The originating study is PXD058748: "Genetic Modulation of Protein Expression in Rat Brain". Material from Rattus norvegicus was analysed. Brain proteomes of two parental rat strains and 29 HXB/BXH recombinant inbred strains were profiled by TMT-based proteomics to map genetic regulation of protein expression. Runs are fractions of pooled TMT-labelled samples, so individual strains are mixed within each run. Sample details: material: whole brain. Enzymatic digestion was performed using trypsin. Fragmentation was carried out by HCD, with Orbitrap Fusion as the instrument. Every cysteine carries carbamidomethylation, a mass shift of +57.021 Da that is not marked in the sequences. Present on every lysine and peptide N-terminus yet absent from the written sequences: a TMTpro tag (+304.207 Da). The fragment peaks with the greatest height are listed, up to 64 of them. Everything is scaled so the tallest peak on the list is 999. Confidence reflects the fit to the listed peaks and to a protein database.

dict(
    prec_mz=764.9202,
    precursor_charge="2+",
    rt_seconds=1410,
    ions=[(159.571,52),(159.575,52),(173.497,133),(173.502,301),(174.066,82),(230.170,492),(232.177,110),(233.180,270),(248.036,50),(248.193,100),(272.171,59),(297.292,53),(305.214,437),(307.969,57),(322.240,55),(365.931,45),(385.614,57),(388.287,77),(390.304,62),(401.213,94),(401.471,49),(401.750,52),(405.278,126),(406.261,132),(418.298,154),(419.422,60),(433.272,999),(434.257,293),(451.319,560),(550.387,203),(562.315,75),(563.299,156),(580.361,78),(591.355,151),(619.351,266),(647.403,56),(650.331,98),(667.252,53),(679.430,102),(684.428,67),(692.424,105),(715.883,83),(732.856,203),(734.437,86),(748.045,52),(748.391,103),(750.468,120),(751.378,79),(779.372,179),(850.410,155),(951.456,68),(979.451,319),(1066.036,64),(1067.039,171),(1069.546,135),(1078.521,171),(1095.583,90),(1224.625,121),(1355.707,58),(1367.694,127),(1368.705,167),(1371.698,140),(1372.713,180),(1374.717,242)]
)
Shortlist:
1) EESEAEVK (99%)
Molecular formula: C53[13C]14H111N11[15N]4O24; Calculated mass: 1527.8277 Da; Precursor mass error: -1.2 ppm; Share of listed intensity explained: 33%; Backbone bonds with an ion: 7 of 7; Order not fixed by the main ion series: none
What each peak is: 305.21 -> whole tag | 406.26 -> a1 | 434.26 -> b1 | 451.32 -> y1 | 550.39 -> y2 | 563.30 -> b2 | 650.33 -> b3 | 679.43 -> y3 | 750.47 -> y4 | 751.38 -> a4 | 779.37 -> b4 | 850.41 -> b5 | 951.46 -> a6 | 979.45 -> b6 | 1078.52 -> b7 | 1095.58 -> y7